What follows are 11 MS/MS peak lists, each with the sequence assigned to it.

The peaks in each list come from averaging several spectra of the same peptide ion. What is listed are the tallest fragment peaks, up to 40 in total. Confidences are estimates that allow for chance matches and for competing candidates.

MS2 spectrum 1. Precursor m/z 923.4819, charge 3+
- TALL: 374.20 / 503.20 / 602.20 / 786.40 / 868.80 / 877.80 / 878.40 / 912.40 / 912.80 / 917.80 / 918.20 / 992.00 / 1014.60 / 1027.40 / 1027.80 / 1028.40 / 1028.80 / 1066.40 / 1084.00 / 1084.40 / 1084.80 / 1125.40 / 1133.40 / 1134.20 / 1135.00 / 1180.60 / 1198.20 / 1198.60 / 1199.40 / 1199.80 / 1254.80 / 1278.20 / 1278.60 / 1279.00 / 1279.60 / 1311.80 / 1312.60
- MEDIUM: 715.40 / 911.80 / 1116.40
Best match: NVSTSTDAASVVHGTDLVVEAIVENLK, 90%
Fragment assignments: 374.20 is y3 | 503.20 is y4 | 602.20 is y5 | 715.40 is y6 | 786.40 is y7 | 878.40 is b18(2+) | 918.20 is y17(2+) | 992.00 is b20(2+) | 1014.60 is y9 | 1027.40 is b21(2+) | 1084.40 is b22(2+) | 1133.40 is b23(2+) | 1198.60 is b24(2+) | 1278.60 is y25(2+) | 1311.80 is b26(2+)

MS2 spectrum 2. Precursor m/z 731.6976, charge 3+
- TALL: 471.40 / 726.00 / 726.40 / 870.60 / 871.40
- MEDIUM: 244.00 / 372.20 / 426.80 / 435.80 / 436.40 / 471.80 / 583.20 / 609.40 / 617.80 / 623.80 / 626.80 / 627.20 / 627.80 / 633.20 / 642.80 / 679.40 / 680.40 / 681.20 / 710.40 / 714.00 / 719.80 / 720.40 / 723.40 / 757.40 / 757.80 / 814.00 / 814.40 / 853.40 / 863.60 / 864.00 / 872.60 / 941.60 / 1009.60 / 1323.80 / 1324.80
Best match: ASDGHVLTEVNEAPTANDKPK, 99%
Fragment assignments: 372.20 is y3 | 435.80 is y8(2+) | 471.40 is y9(2+) | 627.20 is b12(2+) | 642.80 is y12(2+) | 679.40 is y19(3+) | 726.00 is prec-H2O(3+) | 757.80 is y14(2+) | 814.00 is y15(2+) | 863.60 is y16(2+) | 870.60 is y8 | 871.40 is y8 isotope | 941.60 is y9 | 1009.60 is b10 | 1323.80 is b13 | 1324.80 is b13 isotope

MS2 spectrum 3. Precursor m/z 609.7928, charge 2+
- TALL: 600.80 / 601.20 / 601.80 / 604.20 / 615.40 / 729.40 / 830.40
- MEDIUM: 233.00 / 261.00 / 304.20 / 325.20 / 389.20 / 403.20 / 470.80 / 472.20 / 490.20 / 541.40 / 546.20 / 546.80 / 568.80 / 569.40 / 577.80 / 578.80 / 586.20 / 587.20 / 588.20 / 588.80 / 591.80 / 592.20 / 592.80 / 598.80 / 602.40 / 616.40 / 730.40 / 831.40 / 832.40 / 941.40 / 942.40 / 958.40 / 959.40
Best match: M(+15.99)LQTNPDVER, 99%
Fragment assignments: 233.00 is a2 | 261.00 is b2 | 304.20 is y2 | 389.20 is b3 | 403.20 is y3 | 472.20 is b4-H2O | 490.20 is b4 | 586.20 is b5-H2O | 600.80 is prec-H2O(2+) | 604.20 is b5 | 615.40 is y5 | 616.40 is y5 isotope | 729.40 is y6 | 730.40 is y6 isotope | 830.40 is y7 | 831.40 is y7 isotope | 941.40 is y8-NH3 | 942.40 is y8-NH3 isotope | 958.40 is y8 | 959.40 is y8 isotope

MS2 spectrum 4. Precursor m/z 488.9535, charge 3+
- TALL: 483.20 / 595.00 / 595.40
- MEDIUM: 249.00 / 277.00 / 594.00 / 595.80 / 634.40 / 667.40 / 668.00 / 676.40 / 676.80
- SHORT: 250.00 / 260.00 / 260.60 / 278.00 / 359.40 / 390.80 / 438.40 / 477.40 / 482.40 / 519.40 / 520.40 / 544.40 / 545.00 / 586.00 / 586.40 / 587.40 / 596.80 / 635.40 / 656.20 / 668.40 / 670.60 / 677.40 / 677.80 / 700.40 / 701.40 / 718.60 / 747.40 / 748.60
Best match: IYTLNLLDFKPK, 99%
Fragment assignments: 483.20 is prec-H2O(3+) | 519.40 is y4 | 544.40 is y9(2+) | 595.00 is y10(2+) | 634.40 is y5 | 635.40 is y5 isotope | 676.40 is y11(2+) | 700.40 is b6-H2O | 701.40 is b6-NH3 | 718.60 is b6

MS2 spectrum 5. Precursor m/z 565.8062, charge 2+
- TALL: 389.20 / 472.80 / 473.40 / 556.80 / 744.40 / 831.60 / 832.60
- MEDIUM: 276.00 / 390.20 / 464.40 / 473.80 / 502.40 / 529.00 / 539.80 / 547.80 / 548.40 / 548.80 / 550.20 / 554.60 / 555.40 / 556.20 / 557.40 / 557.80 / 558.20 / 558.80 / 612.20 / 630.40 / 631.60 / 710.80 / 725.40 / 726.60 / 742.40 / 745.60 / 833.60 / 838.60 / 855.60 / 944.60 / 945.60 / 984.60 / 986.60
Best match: GEISNQLLEK, 99%
Fragment assignments: 276.00 is y2 | 389.20 is y3 | 390.20 is y3 isotope | 472.80 is y8(2+) | 502.40 is y4 | 556.80 is prec-H2O(2+) | 630.40 is y5 | 725.40 is b7-NH3 | 742.40 is b7 | 744.40 is y6 | 745.60 is y6 isotope | 831.60 is y7 | 832.60 is y7 isotope | 855.60 is b8 | 944.60 is y8 | 945.60 is y8 isotope | 984.60 is b9

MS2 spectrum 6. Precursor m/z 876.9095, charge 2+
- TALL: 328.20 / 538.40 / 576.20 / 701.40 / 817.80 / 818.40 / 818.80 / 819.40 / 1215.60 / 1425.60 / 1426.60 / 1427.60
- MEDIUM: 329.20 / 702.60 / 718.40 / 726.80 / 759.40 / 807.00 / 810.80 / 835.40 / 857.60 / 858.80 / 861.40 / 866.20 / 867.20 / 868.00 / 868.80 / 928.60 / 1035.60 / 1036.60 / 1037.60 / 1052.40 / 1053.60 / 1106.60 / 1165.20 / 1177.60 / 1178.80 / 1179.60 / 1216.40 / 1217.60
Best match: NMC(+57.02)GLAAC(+57.02)SSYPIPLV, 90%
Fragment assignments: 328.20 is y3 | 538.40 is y5 | 576.20 is b5 | 701.40 is y6 | 702.60 is y6 isotope | 718.40 is b7 | 861.40 is b8-NH3 | 868.00 is prec-H2O(2+) | 1035.60 is y9 | 1036.60 is y9 isotope | 1052.40 is b10 | 1106.60 is y10 | 1177.60 is y11 | 1215.60 is b11 | 1216.40 is b11 isotope | 1425.60 is b13 | 1426.60 is b13 isotope

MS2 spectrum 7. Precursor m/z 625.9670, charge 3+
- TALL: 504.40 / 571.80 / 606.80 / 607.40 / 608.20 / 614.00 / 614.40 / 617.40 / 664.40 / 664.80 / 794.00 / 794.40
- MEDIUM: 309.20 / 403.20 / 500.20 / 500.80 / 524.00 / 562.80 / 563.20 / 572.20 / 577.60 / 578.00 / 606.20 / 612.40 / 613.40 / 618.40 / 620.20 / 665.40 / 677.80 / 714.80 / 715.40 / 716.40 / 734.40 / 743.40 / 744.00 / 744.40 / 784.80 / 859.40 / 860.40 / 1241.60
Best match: EC(+57.02)TGTDGRPDAVITLDR, 99%
Fragment assignments: 309.20 is y5(2+) | 403.20 is y3 | 500.20 is y9(2+) | 504.40 is y4 | 571.80 is b11-H2O(2+) | 606.80 is y11(2+) | 617.40 is y5 | 618.40 is y5 isotope | 620.20 is prec-H2O(3+) | 664.80 is y12(2+) | 677.80 is b13-H2O(2+) | 714.80 is y13(2+) | 716.40 is y6 | 734.40 is y14-H2O(2+) | 743.40 is y14(2+) | 794.00 is y15(2+) or b15(2+) | 859.40 is b8-H2O | 1241.60 is b12-H2O

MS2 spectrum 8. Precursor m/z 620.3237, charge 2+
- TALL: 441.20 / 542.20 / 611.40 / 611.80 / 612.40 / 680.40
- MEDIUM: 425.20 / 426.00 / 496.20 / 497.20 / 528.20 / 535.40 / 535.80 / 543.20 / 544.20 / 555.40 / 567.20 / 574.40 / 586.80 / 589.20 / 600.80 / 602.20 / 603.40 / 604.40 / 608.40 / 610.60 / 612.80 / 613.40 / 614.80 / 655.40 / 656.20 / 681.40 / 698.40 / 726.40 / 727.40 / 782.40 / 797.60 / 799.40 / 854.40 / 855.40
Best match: GLNTGAALTFM(+15.99)K, 99%
Fragment assignments: 425.20 is b5-H2O | 441.20 is y3 | 496.20 is b6-H2O | 535.40 is y10(2+) | 542.20 is y4 | 543.20 is y4 isotope | 611.40 is prec-H2O(2+) | 655.40 is y5 | 680.40 is b8-H2O | 698.40 is b8 | 726.40 is y6 | 727.40 is y6 isotope | 782.40 is b9-NH3 | 799.40 is b9 | 854.40 is y8 | 855.40 is y8 isotope

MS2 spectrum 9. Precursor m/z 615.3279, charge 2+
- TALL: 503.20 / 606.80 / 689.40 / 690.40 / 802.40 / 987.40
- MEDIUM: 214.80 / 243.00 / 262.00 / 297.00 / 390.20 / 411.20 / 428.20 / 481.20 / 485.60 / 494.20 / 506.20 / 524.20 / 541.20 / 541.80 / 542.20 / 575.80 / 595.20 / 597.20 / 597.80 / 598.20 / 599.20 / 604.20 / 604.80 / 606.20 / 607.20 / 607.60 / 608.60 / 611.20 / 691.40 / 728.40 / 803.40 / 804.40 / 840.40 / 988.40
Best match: LEGQLADLQSR, 99%
Fragment assignments: 243.00 is b2 | 262.00 is y2 | 390.20 is y3 | 411.20 is b4-NH3 | 428.20 is b4 | 494.20 is y9(2+) | 503.20 is y4 | 524.20 is b5-NH3 | 541.20 is b5 | 595.20 is b6-NH3 | 606.20 is prec-H2O(2+) | 689.40 is y6 | 690.40 is y6 isotope | 802.40 is y7 | 803.40 is y7 isotope | 840.40 is b8 | 987.40 is y9 | 988.40 is y9 isotope

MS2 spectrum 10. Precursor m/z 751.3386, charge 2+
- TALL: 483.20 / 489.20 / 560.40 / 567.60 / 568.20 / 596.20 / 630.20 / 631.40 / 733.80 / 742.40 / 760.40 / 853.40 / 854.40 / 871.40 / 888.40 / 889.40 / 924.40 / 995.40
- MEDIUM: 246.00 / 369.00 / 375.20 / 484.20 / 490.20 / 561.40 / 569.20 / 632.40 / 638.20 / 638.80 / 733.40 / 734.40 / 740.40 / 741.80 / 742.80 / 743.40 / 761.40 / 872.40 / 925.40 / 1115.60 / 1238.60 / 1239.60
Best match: EPC(+57.02)GGIQEAANEAR, 99%
Fragment assignments: 375.20 is y3 | 483.20 is b5-H2O | 484.20 is b5-H2O isotope | 489.20 is y4 | 490.20 is y4 isotope | 560.40 is y5 | 561.40 is y5 isotope | 631.40 is y6 | 632.40 is y6 isotope | 638.20 is y12(2+) | 760.40 is y7 | 761.40 is y7 isotope | 853.40 is b8-H2O | 854.40 is b8-H2O isotope | 871.40 is b8 | 872.40 is b8 isotope | 888.40 is y8 | 889.40 is y8 isotope | 924.40 is b9-H2O | 1115.60 is y11 | 1238.60 is b12-H2O | 1239.60 is b12-H2O isotope

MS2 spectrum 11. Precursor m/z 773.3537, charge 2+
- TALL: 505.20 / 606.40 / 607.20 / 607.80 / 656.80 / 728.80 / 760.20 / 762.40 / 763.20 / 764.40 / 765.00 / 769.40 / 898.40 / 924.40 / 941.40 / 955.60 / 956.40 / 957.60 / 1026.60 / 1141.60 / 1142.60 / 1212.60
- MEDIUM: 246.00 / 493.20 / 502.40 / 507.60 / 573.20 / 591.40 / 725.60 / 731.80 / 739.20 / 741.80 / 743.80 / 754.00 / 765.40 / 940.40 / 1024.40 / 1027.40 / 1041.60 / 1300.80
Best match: AYVADAGEYTC(+57.02)VAR, 99%
Fragment assignments: 502.40 is b5-H2O | 505.20 is y4 | 591.40 is b6 | 606.40 is y5 | 764.40 is prec-H2O(2+) | 769.40 is y6 | 898.40 is y7 | 940.40 is b9 | 955.60 is y8 | 956.40 is y8 isotope | 1026.60 is y9 | 1027.40 is y9 isotope | 1041.60 is b10 | 1141.60 is y10 | 1142.60 is y10 isotope | 1212.60 is y11 | 1300.80 is b12

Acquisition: Sampled organism(s): Danio rerio. Peptides were fragmented with CID. The fragment scans are low resolution (about ±0.5 m/z).